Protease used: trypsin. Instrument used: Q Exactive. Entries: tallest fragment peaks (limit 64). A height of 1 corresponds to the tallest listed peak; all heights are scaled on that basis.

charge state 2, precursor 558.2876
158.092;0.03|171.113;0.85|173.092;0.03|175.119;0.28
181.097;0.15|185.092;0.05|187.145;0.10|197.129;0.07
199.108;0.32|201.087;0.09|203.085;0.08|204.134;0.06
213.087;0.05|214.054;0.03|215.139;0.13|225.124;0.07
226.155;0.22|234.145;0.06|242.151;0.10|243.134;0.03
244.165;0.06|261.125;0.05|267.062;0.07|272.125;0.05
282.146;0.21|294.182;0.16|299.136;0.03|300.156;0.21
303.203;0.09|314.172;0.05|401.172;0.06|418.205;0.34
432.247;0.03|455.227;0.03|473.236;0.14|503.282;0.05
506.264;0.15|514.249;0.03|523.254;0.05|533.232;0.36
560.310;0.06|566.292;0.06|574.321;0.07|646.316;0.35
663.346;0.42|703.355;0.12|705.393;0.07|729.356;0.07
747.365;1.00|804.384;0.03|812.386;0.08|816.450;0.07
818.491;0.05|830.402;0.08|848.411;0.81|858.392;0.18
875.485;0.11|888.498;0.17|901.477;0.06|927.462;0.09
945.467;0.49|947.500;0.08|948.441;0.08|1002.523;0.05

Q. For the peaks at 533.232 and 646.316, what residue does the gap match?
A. The peaks are 113.084 apart, matching leucine or isoleucine (L/I) with residue mass 113.084.

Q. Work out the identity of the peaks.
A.
175.12 → y1
418.21 → y3
533.23 → y4
646.32 → y5
747.37 → y6
848.41 → y7
945.47 → y8
473.24 → y8 2+
171.11 → b2
158.09 → y1-NH3
729.36 → y6-H2O
830.40 → y7-H2O
927.46 → y8-H2O
181.10 → int. PT-H2O
187.15 → int. TL-CO
197.13 → int. TL-H2O
199.11 → int. PT
215.14 → int. TL
282.15 → int. PTT-H2O
300.16 → int. PTT

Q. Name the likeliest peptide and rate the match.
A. GIPTTLDNER
Confidence: 99%

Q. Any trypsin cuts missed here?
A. The peptide contains none.

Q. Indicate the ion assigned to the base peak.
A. The signal at m/z 747.365 corresponds to y6, namely the last 6 residues (TLDNER), charge 1+.

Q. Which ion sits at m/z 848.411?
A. Identity of m/z 848.411: y7 - the last 7 residues (TTLDNER), charge 1+.